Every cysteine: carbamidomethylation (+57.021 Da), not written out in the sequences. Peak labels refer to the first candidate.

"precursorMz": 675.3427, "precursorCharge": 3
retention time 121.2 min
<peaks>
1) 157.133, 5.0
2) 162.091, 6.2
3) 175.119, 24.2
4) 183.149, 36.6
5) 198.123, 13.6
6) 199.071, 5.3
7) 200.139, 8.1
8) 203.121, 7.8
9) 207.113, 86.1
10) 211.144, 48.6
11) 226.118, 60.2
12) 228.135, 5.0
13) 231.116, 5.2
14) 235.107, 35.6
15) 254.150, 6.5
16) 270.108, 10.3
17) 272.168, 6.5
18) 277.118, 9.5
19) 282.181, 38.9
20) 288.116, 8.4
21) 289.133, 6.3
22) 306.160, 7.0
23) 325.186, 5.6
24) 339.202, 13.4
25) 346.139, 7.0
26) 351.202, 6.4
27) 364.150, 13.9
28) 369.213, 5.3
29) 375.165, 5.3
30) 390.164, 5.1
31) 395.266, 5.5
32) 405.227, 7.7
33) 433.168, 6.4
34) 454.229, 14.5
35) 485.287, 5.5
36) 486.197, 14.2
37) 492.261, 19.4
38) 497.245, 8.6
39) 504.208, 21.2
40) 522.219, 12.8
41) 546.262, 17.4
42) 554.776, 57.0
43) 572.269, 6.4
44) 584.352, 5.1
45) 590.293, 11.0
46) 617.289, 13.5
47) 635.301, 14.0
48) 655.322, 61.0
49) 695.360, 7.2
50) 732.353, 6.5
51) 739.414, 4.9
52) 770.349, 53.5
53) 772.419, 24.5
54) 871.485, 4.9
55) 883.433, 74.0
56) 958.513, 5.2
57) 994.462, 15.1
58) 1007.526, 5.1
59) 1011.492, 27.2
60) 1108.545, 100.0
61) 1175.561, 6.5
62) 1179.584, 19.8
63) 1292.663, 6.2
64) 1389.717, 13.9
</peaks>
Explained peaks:
* 175.119 = y1
* 306.160 = y2
* 405.227 = y3
* 492.261 = y4
* 655.322 = y5
* 770.349 = y6
* 883.433 = y7
* 1011.492 = y8
* 1108.545 = y9
* 554.776 = y9++
* 1179.584 = y10
* 590.293 = y10++
* 1292.663 = y11
* 1389.717 = y12
* 695.360 = y12++
* 235.107 = b2
* 364.150 = b3
* 522.219 = b5
* 635.301 = b6
* 732.353 = b7
* 289.133 = y2-NH3
* 994.462 = y8-NH3
* 497.245 = y8-H2O++
* 546.262 = y9-NH3++
* 346.139 = b3-H2O
* 433.168 = b4-H2O
* 504.208 = b5-H2O
* 617.289 = b6-H2O
* 207.113 = a2
* 183.149 = internal LP-CO
* 198.123 = internal PQ-CO
* 203.121 = internal VM-CO
* 211.144 = internal LP
* 226.118 = internal PQ
* 231.116 = internal VM
* 270.108 = internal ESA-H2O
* 277.118 = internal FE
* 282.181 = internal ALP
* 288.116 = internal ESA
* 339.202 = internal PQL
* 369.213 = internal SALP
* 395.266 = internal ALPL
* 454.229 = internal PQLD
Suggested sequence: SFESALPLAPQLDYSVMR
Match confidence: very high, 99%
Modified residues: none
Explained intensity: 88%
Bond coverage: 15 of 17
Protein: Zinc metalloprotease (SPO1668, Q5LSU8)
Protein's organism: Ruegeria pomeroyi
Stretches of unproven order: S1-F2, S4-A5

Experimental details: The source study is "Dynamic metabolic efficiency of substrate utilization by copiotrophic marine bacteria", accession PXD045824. Species listed for the study: Alteromonas macleodii and Ruegeria pomeroyi DSS-3. The sample: strain: DSS-3; material: cells; medium: glucose + acetate. Proteins were subjected to digestion with trypsin. Spectrometer: Orbitrap Fusion.